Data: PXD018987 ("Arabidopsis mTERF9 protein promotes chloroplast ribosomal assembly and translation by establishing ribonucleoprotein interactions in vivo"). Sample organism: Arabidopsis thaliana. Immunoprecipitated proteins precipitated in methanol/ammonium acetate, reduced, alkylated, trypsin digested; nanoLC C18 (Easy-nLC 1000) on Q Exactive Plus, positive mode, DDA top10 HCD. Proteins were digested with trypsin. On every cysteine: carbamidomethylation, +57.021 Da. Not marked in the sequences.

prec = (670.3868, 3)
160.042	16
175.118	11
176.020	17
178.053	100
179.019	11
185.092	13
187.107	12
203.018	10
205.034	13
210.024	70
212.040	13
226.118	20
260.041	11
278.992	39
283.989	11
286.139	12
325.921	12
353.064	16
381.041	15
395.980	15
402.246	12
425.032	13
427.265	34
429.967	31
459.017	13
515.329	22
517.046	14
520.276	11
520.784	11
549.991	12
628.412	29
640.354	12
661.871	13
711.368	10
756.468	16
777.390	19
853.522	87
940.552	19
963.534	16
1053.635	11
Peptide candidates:
- ETDVGKVVQLSPQILVQR 0.90
Error: +3.4 ppm; Bonds covered: 8 of 17; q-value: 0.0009; Order taken from the database: E1-Q9, V16-Q17
Ion assignments:
160.042	16 ?
175.118	11 y1
176.020	17 ?
178.053	100 ?
179.019	11 ?
185.092	13 ?
187.107	12 ?
203.018	10 ?
205.034	13 ?
210.024	70 ?
212.040	13 ?
226.118	20 ?
260.041	11 ?
278.992	39 ?
283.989	11 ?
286.139	12 ?
325.921	12 ?
353.064	16 ?
381.041	15 ?
395.980	15 ?
402.246	12 y3
425.032	13 ?
427.265	34 y7^2
429.967	31 ?
459.017	13 ?
515.329	22 y4
517.046	14 ?
520.276	11 ?
520.784	11 ?
549.991	12 ?
628.412	29 y5
640.354	12 ?
661.871	13 ?
711.368	10 b7-18
756.468	16 y6
777.390	19 ?
853.522	87 y7
940.552	19 y8
963.534	16 ?
1053.635	11 y9